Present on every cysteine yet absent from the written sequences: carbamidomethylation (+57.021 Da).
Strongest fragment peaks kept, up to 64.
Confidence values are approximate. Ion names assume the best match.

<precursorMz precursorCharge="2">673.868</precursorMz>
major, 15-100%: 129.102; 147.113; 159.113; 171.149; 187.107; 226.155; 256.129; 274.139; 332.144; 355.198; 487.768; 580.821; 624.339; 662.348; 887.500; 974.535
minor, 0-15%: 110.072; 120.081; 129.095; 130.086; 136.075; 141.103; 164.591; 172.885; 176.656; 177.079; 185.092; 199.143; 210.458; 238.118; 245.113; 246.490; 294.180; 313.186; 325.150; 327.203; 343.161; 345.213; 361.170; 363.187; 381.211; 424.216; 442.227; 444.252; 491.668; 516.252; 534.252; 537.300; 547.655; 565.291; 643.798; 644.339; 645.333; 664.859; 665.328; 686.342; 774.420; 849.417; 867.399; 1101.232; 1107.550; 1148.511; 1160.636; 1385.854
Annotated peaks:
imm. F 120.081
y_1-H2O 129.102
y_1-NH3 130.086
y_1 147.113
a_2 159.113
internal SP 185.092
b_2 187.107
internal PK 226.155
b_3-H2O 256.129
b_3 274.139
y_2 294.180
internal SPK 313.186
b_4-H2O 355.198
internal SSVS 361.170
y_3 381.211
b_5-H2O 442.227
y_8²⁺ 444.252
y_9²⁺ 487.768
y_10²⁺ 537.300
y_5 565.291
y_11²⁺ 580.821
y_12²⁺ 624.339
y_6-H2O 644.339
y_6-NH3 645.333
y_6 662.348
precursor-H2O²⁺ 664.859
y_8 887.500
y_9 974.535
y_11 1160.636
Best candidate: VSSVSPKPPSSFK (prob. 0.99)
Formula: C61H99N15O19
Monoisotopic mass: 1345.7242 Da
Explained intensity: 73%
From protein: Denticleless protein homolog (DTL, Q9NZJ0)
Position in protein: 486-498
Taxon: Homo sapiens
Precursor neutral mass: 1345.721 Da

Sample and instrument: The sample comes from Homo sapiens. Fragmentation by HCD.